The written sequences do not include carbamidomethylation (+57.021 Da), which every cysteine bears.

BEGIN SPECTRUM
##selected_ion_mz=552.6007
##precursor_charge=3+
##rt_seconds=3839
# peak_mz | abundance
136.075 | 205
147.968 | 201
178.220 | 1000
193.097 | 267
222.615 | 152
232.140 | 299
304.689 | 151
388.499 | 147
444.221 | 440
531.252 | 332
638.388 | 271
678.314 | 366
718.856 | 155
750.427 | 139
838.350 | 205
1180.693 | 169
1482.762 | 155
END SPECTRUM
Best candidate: GYIK[+114.0429]ELCFSPDGR
Estimated confidence: highly likely
Calculated monoisotopic mass: 1654.7773 Da
Error: +1.8 ppm
Intensity explained: 49%
Bonds covered: 5 of 12
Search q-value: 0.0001
Protein's organism: Homo sapiens
Marked peaks: y2 +GR (232.140), y4 +PD (444.221), y4^2 (222.615), y5 +S (531.252), y6 +F (678.314), y7 +C (838.350), a2 (193.097), imm(Y) (136.075)

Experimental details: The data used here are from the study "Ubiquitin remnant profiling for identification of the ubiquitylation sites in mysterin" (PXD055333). Organism(s): Homo sapiens. Experimental condition: strain: HEK293T; material: cells; genotype: mysterin RING finger and ATPase mutant (H4014N/K2426A/K2775A) overexpression; extract: K-ε-GG ubiquitin remnant peptide enrichment. Protein digestion was performed with trypsin. How were the spectra acquired? On Orbitrap Fusion Lumos, using HCD.